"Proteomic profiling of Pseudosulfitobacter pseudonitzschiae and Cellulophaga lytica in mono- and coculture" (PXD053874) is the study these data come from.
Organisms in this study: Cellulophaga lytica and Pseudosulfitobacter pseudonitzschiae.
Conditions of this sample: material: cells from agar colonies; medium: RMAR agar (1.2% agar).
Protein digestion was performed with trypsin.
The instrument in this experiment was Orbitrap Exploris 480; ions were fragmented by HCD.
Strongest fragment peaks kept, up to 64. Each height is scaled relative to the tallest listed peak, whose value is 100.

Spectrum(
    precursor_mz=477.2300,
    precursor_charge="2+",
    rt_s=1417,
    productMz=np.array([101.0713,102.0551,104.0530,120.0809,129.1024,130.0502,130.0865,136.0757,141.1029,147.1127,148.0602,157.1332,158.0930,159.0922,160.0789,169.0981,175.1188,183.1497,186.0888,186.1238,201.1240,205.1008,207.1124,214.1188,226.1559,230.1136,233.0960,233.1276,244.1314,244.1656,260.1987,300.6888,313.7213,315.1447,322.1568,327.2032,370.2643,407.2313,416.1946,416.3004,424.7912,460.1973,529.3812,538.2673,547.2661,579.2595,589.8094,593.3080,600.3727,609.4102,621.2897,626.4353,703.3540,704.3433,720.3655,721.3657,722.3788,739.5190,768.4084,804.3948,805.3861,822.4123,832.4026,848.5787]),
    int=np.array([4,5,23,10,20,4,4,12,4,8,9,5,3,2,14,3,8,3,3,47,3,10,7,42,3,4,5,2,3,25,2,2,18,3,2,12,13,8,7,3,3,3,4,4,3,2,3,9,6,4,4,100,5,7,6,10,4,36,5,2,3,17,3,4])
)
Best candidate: MTQWYPK, 90%
Chemical formula: C45H64N10O11S
Calculated monoisotopic mass: 952.4477 Da
Precursor mass error: -2.3 ppm
Bonds covered: 6 of 6
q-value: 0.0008
From protein: Peptidase M1 membrane alanine aminopeptidase (Celly_1304, F0RH91)
Fragment annotation:
101.07 → Imm-Q
104.05 → Imm-M
129.10 → y1-H2O
130.09 → y1-NH3
136.08 → Imm-Y
147.11 → y1
159.09 → Imm-W
205.10 → a2
226.16 → y2-H2O
233.10 → b2
244.17 → y2
407.23 → y3
416.19 → TQW internal
579.26 → TQWY internal
593.31 → y4
704.34 → y5-NH3
721.37 → y5
805.39 → y6-NH3
822.41 → y6